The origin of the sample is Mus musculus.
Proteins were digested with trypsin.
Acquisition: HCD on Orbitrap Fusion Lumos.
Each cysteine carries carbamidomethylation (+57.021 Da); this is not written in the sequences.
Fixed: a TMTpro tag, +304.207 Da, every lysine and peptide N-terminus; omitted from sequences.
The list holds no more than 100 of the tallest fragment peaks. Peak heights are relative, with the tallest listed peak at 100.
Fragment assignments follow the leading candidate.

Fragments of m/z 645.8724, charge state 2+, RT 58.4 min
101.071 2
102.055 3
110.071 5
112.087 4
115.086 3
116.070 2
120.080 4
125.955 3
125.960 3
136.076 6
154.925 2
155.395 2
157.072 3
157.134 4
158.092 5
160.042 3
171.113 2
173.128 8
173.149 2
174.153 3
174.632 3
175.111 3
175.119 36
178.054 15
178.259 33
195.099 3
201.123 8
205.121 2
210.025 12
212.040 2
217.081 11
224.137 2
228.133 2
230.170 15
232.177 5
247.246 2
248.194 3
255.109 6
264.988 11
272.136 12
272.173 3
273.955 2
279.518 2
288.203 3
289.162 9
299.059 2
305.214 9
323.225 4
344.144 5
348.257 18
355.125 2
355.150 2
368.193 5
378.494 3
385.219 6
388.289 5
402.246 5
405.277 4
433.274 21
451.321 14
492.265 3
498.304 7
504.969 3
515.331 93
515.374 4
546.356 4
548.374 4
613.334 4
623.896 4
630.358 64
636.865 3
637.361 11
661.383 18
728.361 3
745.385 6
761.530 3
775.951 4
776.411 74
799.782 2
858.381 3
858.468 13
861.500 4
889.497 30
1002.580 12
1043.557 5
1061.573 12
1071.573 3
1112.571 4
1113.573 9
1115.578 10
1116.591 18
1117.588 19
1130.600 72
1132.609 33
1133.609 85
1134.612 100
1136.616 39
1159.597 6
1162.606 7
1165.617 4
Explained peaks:
* 515.331 = y4
* 776.411 = b4
* 630.358 = y5
* 175.119 = y1
* 889.497 = b5
* 433.274 = b1
* 661.383 = b3
* 858.468 = y7
* 272.136 = y2-NH3
* 1002.580 = b6
* 637.361 = parent-NH3 2+
* 305.214 = cleaved tag
* 289.162 = y2
* 498.304 = y4-NH3
* 745.385 = y6
* 385.219 = y3-NH3
* 402.246 = y3
* 344.144 = internal-LDD
* 158.092 = y1-NH3
* 613.334 = y5-NH3
* 861.500 = a5
* 112.087 = imm(R-NH3)
* 546.356 = b2
* 405.277 = a1
* 636.865 = parent-H2O 2+
* 728.361 = y6-NH3
* 101.071 = imm(Q)
Best hit: QLDDLLNR, probability 99%
Elemental formula: C49[13C]7H96N14[15N]2O18 | Mass error: +3.0 ppm | Cleavages seen: 7 of 7 | Protein match: Valine--tRNA ligase, mitochondrial (Vars2, Q3U2A8) | Position in protein: 1010-1017 | Species: Mus musculus | Precursor neutral mass: 1289.730 Da | Stretches of unproven order: none